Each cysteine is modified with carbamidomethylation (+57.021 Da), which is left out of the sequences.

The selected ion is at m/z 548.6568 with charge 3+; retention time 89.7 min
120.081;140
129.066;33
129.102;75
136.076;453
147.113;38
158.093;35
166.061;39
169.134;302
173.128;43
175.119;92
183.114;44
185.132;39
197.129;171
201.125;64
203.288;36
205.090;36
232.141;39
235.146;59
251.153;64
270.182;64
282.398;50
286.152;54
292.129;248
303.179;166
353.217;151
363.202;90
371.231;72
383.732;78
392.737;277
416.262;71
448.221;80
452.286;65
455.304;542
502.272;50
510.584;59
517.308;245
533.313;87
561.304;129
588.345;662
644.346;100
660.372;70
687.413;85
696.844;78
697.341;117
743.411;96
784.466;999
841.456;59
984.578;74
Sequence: AGYVGLVTVPVATLAGR, 99%
PTMs: none; Formula: C75H126N20O21; Calculated mass: 1642.9406 Da; Error: +4.8 ppm; Protein's organism: Mus musculus; Residues the ladder does not order: A1-G2, V4-G5, T8-V9
Peak labels: 175.119 = y1 | 232.141 = y2 | 303.179 = y3 | 416.262 = y4 | 517.308 = y5 | 588.345 = y6 | 687.413 = y7 | 784.466 = y8 | 392.737 = y8²⁺ | 984.578 = y10 | 129.066 = b2 | 292.129 = b3 | 448.221 = b5 | 561.304 = b6 | 660.372 = b7 | 158.093 = y1-NH3 | 286.152 = y3-NH3 | 383.732 = y8-H2O²⁺ | 743.411 = b8-H2O | 169.134 = int(VP-CO) | 173.128 = int(VT-CO) | 183.114 = int(VT-H2O) | 197.129 = int(VP) | 201.125 = int(VT) | 270.182 = int(VGL) | 371.231 = int(GLVT) | 136.076 = imm Y

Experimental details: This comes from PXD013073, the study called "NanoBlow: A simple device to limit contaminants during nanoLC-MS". Organism(s): Mus musculus. Whole mouse brain lysed in SDC, reduced/alkylated, trypsin digested, HLB-SPE cleanup; Easy-nLC 1000 with 7 cm C18-AQ column, 12 or 120 min gradients, Q Exactive positive mode, top-15 DDA HCD. The sample: material: brain tryptic digest; dose: 100 ng peptide injected. The protein sample was treated with trypsin for digestion. Instrument: Q Exactive (fragmentation by HCD).